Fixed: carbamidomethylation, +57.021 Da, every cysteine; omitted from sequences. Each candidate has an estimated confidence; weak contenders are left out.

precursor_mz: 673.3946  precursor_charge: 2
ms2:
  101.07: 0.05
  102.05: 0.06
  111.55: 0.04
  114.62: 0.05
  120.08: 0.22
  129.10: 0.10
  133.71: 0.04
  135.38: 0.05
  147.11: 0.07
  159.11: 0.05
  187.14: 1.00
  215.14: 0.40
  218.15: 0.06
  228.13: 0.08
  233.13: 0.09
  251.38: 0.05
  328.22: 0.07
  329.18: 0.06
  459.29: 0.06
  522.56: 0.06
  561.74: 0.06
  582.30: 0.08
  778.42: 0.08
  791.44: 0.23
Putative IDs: {"TILNLGQFLQAK": "99%"}
Monoisotopic mass: 1344.7765 Da
Precursor error: -1.4 ppm
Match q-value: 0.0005
Protein match: Autophagy-related protein 17 (ATG17, Q06410)
Residues whose order the peaks leave open: T1-I2, N4-L5, G6-F8, L9-Q10
Peak labels: 101.07 (Imm-Q) | 120.08 (Imm-F) | 129.10 (y1-H2O) | 147.11 (y1) | 187.14 (a2) | 215.14 (b2) | 218.15 (y2) | 228.13 (internal LN) | 328.22 (b3) | 329.18 (y3-NH3) | 459.29 (y4) | 791.44 (y7)

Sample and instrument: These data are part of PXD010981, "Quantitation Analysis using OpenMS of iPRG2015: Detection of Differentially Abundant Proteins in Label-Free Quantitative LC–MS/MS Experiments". Taxonomy: Saccharomyces cerevisiae. Digestion of the proteins employed trypsin. The instrument was Q Exactive, and the fragmentation method was HCD.